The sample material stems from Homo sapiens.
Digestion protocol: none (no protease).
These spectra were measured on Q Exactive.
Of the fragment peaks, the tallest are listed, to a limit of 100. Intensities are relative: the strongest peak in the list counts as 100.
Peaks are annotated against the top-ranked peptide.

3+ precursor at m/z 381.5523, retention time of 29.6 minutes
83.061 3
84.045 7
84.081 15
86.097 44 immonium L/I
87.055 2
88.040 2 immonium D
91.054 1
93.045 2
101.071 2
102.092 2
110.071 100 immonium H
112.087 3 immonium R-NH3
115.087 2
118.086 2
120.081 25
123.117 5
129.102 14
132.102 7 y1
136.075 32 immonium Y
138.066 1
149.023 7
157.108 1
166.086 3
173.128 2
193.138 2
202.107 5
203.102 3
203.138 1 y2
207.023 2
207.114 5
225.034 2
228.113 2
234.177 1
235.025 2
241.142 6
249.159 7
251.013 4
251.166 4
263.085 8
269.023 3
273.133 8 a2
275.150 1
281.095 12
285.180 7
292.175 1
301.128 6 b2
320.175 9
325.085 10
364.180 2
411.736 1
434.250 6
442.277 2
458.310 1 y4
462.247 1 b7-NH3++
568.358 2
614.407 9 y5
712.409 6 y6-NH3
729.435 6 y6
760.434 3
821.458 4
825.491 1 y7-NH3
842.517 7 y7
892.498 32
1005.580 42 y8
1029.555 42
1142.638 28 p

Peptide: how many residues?
9 residues long.

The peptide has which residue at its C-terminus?
Leucine or isoleucine, symbol L/I.

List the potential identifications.
HYIDRVRAL - 99%

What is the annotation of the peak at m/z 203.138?
The peak at m/z 203.138 is the ion y2, which here means the last 2 residues (AL), charge 1+.

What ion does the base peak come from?
The peak at m/z 110.071 belongs to immonium H, i.e. the immonium ion of histidine.